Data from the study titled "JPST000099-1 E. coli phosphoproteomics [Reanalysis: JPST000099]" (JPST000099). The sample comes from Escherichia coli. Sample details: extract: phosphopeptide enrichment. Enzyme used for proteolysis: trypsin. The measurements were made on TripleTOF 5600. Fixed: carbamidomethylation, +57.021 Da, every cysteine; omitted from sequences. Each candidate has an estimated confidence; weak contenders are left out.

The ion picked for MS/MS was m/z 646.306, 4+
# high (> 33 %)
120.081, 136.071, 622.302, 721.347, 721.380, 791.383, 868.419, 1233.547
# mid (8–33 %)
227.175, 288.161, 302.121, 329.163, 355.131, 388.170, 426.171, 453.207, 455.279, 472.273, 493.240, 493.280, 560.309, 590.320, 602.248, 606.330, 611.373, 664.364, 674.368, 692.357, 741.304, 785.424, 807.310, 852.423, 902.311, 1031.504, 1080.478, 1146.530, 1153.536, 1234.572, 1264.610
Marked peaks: 622.302 (y_4); 868.419 (y_6); 1031.504 (y_7); 1146.530 (y_8); 1233.547 (y_9); 288.161 (b_3); 472.273 (b_5); 692.357 (b_7); 664.364 (a_7); 120.081 (immonium F)
Rank 1: SSILAGYSQSNQLSDYFVEQW(+3.99)R (0.35)
Neutral mass: 2581.195 Da